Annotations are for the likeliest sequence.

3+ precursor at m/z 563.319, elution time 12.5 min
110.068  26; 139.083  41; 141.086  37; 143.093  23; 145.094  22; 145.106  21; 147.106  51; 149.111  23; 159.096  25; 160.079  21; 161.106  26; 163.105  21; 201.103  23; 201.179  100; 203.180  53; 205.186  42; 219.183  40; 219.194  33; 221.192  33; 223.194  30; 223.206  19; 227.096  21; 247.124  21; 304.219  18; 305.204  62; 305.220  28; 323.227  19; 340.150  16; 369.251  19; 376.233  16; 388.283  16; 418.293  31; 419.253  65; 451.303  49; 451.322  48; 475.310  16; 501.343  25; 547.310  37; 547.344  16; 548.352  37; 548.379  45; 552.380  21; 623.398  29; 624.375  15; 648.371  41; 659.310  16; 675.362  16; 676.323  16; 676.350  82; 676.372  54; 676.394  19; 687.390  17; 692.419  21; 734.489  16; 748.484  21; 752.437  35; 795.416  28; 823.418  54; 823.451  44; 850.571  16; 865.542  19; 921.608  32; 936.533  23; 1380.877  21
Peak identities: y1 at 451.32, y3 at 623.40, y4 at 752.44, b1 at 419.25, b2 at 547.31, b3 at 676.35, b4 at 823.42
Peptide call: (+304.21)-NQEFIEATK(+304.21)
Posterior probability: 99%
PTMs: an iTRAQ 8-plex tag on the N-terminus and an iTRAQ 8-plex tag on K9
Share of listed intensity explained: 18%
Bond coverage: 7 of 8
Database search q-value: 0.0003
Precursor neutral mass: 1686.935 Da

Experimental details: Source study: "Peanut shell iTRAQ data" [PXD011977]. Organism(s): Arachis hypogaea. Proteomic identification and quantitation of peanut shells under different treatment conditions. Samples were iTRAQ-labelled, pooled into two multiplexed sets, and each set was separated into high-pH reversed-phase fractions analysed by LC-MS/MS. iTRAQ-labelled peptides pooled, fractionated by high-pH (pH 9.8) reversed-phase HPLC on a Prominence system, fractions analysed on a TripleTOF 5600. Sample details: run type: fraction series; material: shell; extract: high-pH reversed-phase peptide fraction; itraq channels: mixed treatment conditions. Cleavage enzyme: trypsin. Recorded on TripleTOF 5600.